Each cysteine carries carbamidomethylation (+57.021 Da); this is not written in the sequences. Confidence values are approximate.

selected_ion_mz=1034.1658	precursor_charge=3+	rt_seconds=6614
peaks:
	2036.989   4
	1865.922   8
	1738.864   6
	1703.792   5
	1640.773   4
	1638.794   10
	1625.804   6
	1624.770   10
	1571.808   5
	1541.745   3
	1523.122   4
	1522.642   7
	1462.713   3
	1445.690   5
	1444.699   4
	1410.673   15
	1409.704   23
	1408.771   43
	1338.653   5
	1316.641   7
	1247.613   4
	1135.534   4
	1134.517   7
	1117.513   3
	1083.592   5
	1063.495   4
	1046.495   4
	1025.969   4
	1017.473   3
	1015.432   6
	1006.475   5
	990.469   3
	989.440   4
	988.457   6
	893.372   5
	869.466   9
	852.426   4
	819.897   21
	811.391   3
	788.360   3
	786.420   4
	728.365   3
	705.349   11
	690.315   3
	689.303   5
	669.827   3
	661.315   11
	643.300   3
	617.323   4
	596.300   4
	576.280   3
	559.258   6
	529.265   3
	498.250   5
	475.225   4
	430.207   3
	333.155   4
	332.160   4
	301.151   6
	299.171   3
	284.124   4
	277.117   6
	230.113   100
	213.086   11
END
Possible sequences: {"FGQAATMEGIGAIGGTPPAFNRPAPGADFAPN": 0.90}
Modifications: none; Calculated monoisotopic mass: 3099.4873 Da; Precursor error: -3.8 ppm; Matched intensity: 48%; Bond coverage: 14 of 31; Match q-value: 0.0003; From protein: Non-POU domain-containing octamer-binding protein (Nono, A0A8C2L8F1); Residues: 436-467; Precursor neutral mass: 3099.476 Da; Stretches of unproven order: F1-Q3, M7-G9, G14-T16, A19-A24, P25-F29, P31-N32
Explained peaks: {"230.113": "y2", "301.151": "y3", "788.360": "y8", "1444.699": "y14", "1541.745": "y15", "1638.794": "y16", "819.897": "y16++", "333.155": "b3", "475.225": "b5", "576.280": "b6", "893.372": "b9", "1006.475": "b10", "1063.495": "b11", "1134.517": "b12", "1247.613": "b13", "1462.713": "b16", "213.086": "y2-NH3", "284.124": "y3-NH3", "430.207": "y4-H2O", "811.391": "y16-NH3++", "559.258": "b6-NH3", "689.303": "b7-H2O", "988.457": "b10-H2O", "989.440": "b10-NH3", "1117.513": "b12-NH3", "1445.690": "b16-NH3", "299.171": "int. GIGA"}

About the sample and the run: The sample was prepared from Cricetulus griseus. Sample conditions: strain: CHO-K1 (monoclonal antibody producing); material: cells; medium: SFM-II; treatment: temperature shift to 31 °C. The peptides come from proteins digested with trypsin. Spectra from Orbitrap Eclipse, fragmentation method HCD.